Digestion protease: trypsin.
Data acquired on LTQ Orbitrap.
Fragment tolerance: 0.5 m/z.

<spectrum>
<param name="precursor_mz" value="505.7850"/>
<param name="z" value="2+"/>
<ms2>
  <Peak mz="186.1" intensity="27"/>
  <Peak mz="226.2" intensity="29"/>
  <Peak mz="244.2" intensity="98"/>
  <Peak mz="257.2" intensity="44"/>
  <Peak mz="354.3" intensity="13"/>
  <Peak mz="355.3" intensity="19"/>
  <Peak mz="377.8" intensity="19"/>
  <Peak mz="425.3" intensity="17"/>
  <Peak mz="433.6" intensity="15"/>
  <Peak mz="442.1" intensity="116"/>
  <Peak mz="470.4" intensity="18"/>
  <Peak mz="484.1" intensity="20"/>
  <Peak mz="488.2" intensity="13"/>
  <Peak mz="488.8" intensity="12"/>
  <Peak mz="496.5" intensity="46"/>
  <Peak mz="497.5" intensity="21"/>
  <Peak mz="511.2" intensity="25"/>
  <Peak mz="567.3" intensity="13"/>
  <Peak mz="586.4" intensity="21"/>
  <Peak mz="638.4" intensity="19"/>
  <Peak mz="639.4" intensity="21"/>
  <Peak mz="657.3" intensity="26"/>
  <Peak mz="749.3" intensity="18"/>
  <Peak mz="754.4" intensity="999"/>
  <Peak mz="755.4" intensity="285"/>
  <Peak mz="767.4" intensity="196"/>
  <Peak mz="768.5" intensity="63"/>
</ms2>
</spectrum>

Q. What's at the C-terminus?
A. Lysine, K.

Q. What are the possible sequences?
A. {"AGKPAAAAEPK": "99%"}

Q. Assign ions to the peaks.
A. y2-H2O = 226.2 | y2 = 244.2 | b3 = 257.2 | b5 = 425.3 | y9++ = 442.1 | b7 = 567.3 | y6 = 586.4 | b8 = 638.4 | y7-H2O = 639.4 | y7 = 657.3 | y8 = 754.4 | y8 M+1 = 755.4 | b9 = 767.4 | b9 M+1 = 768.5

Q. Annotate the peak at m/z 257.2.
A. The signal at m/z 257.2 is annotated b3: the first 3 residues (AGK), charge 1+.

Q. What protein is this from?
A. 60S ribosomal protein L6 (Os02g0591700, Q69L78), residues 39 to 49.

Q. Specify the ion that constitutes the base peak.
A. Assignment for m/z 754.4: y8, i.e. the last 8 residues (PAAAAEPK), charge 1+.

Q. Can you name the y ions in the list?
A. y2, y6, y7, y8 and y9.